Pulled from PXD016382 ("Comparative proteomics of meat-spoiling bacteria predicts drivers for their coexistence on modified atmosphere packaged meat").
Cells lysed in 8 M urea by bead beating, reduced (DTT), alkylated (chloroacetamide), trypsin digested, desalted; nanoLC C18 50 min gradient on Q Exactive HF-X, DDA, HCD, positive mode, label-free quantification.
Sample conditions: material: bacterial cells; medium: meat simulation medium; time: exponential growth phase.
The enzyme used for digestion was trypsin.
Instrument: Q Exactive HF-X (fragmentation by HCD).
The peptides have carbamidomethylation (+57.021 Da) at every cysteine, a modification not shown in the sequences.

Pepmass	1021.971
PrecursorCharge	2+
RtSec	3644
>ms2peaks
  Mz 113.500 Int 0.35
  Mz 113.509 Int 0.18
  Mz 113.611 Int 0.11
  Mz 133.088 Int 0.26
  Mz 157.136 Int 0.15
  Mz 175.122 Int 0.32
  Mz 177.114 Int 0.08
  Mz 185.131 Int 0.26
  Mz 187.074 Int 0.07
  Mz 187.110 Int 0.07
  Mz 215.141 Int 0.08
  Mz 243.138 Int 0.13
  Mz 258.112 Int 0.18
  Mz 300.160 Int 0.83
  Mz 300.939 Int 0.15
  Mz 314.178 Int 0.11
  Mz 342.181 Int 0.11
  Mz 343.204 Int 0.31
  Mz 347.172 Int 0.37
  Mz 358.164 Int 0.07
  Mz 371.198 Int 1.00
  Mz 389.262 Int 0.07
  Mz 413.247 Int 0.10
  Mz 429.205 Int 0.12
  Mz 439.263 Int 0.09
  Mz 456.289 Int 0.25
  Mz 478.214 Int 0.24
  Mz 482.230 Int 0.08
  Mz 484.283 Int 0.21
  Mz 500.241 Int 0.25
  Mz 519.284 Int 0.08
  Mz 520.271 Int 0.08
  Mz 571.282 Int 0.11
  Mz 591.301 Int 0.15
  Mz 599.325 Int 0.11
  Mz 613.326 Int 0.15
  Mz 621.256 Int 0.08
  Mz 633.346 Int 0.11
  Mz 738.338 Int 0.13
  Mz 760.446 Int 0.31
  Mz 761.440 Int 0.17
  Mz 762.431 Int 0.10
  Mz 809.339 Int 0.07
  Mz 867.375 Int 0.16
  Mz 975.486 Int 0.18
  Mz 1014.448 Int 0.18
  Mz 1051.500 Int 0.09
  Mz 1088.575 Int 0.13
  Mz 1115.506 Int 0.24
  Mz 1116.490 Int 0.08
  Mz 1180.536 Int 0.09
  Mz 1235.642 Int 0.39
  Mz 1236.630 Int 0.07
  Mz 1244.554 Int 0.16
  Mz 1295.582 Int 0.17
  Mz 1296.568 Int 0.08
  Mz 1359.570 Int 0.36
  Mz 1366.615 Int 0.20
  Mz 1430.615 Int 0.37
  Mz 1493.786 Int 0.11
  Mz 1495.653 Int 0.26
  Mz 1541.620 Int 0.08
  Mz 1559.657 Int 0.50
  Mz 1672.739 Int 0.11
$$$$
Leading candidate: LADAIEADETFEM[Oxidation]LMGDR (confidence 99%)
Modified residues: oxidation on M13 | Source protein: DNA gyrase subunit B (gyrB, A0A1D2L125) | Position in protein: 609-626 | Order not fixed by the main ion series: L1-A2, G16-D17
Fragment matches: [(157.14, "a2"), (175.12, "y1"), (185.13, "b2"), (187.07, "AD internal"), (215.14, "IE-CO internal"), (243.14, "IE internal"), (258.11, "ADA internal"), (300.16, "b3"), (343.20, "a4"), (347.17, "y3"), (371.20, "b4"), (429.21, "DAIE internal"), (456.29, "a5"), (478.21, "y4"), (484.28, "b5"), (591.30, "y5"), (613.33, "b6"), (738.34, "y6"), (867.38, "y7"), (1014.45, "y8"), (1051.50, "y9-CH4SO"), (1115.51, "y9"), (1244.55, "y10"), (1295.58, "y11-CH4SO"), (1359.57, "y11"), (1366.62, "y12-CH4SO"), (1430.62, "y12"), (1495.65, "y13-CH4SO"), (1559.66, "y13"), (1672.74, "y14")]